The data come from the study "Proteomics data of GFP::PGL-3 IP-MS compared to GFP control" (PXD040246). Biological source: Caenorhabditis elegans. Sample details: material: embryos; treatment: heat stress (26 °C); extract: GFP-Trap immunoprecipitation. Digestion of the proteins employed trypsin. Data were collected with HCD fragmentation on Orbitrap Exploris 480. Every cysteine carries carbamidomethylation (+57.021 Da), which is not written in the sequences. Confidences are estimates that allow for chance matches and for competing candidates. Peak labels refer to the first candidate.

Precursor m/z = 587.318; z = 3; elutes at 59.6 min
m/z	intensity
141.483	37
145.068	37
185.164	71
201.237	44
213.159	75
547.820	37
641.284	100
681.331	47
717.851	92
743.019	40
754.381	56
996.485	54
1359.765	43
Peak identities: y5 641.284; y6 +I 754.381; y8 +NQ 996.485; y12++ 717.851; b2 +LV 213.159; a2 185.164
Leading candidate: LVIPPLMNQISEYSR (confidence 90%)
Chemical formula: C79H130N20O23S | Protein: Ubiquitin conjugation factor E4 ufd-2 (ufd-2, Q09349) | Protein positions: 458-472 | Precursor neutral mass: 1758.932 Da